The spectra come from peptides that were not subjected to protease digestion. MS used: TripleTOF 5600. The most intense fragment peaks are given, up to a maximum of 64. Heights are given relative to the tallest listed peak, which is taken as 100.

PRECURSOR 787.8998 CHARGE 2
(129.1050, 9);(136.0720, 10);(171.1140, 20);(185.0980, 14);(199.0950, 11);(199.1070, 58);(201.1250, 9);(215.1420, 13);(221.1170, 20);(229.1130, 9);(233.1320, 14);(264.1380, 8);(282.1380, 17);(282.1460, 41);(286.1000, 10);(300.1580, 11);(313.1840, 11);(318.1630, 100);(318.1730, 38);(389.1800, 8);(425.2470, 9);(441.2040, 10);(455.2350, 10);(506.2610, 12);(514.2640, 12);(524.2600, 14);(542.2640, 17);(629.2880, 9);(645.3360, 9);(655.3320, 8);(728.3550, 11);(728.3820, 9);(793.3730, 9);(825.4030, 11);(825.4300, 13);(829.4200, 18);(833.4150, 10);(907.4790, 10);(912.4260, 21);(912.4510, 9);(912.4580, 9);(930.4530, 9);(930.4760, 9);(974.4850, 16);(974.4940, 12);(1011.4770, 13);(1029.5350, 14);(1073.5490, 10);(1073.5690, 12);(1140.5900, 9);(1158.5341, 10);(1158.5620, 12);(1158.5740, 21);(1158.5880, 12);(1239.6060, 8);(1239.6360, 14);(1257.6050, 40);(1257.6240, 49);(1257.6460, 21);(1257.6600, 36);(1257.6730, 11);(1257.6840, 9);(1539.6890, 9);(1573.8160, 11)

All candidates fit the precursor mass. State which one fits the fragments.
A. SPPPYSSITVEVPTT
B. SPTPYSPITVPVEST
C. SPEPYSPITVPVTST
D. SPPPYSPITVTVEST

The answer is SPPPYSSITVEVPTT, option A. Number of matched b and y ions: 11 for A, 2 for B, 0 for C and 4 for D.

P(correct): 0.99
Annotated peaks: 221.12 [y2], 318.16 [y3], 645.34 [y6], 282.15 [b3], 542.26 [b5], 629.29 [b6], 829.42 [b8], 930.45 [b9], 1029.54 [b10], 1158.56 [b11], 1257.65 [b12], 300.16 [y3-H2O], 728.38 [y7-H2O], 264.14 [b3-H2O], 524.26 [b5-H2O], 912.45 [b9-H2O], 1239.64 [b12-H2O]